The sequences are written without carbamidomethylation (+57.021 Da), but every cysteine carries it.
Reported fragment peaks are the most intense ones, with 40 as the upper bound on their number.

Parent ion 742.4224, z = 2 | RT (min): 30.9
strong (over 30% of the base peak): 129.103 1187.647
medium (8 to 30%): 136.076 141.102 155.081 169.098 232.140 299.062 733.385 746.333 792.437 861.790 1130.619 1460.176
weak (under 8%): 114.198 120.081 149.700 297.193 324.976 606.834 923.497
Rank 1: PAKGPLQSVQVFGR
Confidence: good
PTMs: none | Elemental formula: C67H110N20O18 | Calculated monoisotopic mass: 1482.8307 Da | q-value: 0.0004 | Precursor neutral mass: 1482.830 Da | Order not shown by the fragments: P1-A2, P5-Q7, S8-F12, G13-R14
Identified fragments:
m/z 232.140: y2 +GR
m/z 792.437: y7
m/z 1130.619: y10 +PLQ
m/z 1187.647: y11 +G
m/z 169.098: b2 +PA
m/z 297.193: b3 +K
m/z 141.102: a2
m/z 120.081: immonium F

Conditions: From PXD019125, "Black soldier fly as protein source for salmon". Sampled organism(s): Salmo salar. Experimental condition: material: skin mucus; time: 7 weeks of feeding. The peptides result from digestion with trypsin. MS2 spectra: HCD, acquired on Q Exactive.